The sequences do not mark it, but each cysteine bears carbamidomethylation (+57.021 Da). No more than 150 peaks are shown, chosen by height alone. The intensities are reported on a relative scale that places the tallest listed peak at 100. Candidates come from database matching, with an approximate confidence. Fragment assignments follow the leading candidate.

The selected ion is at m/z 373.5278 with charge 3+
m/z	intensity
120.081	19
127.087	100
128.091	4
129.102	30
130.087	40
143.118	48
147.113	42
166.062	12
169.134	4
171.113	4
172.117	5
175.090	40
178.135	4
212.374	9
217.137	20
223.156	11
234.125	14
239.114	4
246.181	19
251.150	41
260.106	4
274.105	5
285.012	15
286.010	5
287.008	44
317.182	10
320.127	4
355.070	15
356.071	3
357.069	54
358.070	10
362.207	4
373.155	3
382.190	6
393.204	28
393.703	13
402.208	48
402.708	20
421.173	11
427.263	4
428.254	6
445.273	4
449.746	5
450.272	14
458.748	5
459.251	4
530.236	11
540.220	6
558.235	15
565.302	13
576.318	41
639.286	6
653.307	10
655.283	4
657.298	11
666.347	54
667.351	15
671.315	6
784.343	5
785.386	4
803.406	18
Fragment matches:
* 120.081 = immonium F
* 129.102 = y1-H2O
* 130.087 = y1-NH3
* 147.113 = y1
* 175.090 = a2
* 246.181 = y2
* 274.105 = internal TDG
* 320.127 = internal DGF
* 382.190 = internal MLH
* 393.204 = y7-H2O^2
* 393.703 = y7-H2O^2 isotope
* 402.208 = y7^2
* 402.708 = y7^2 isotope
* 421.173 = internal TDGF
* 449.746 = y8-H2O^2
* 450.272 = y4
* 458.748 = y8^2
* 459.251 = y8^2 isotope
* 565.302 = y5
* 666.347 = y6
* 667.351 = y6 isotope
* 803.406 = y7
Leading candidate: AMLHTDGFVK (confidence 99%)
Modified residues: none | Theoretical neutral mass: 1117.5590 Da | Cleavages seen: 7 of 9 | Precursor neutral mass: 1117.562 Da

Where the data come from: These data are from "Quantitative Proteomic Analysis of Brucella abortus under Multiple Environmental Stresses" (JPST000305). The biological source of the sample is Brucella abortus. The sample: strain: 104-M; material: cells. Proteolysis was carried out with trypsin. MS used: Q Exactive.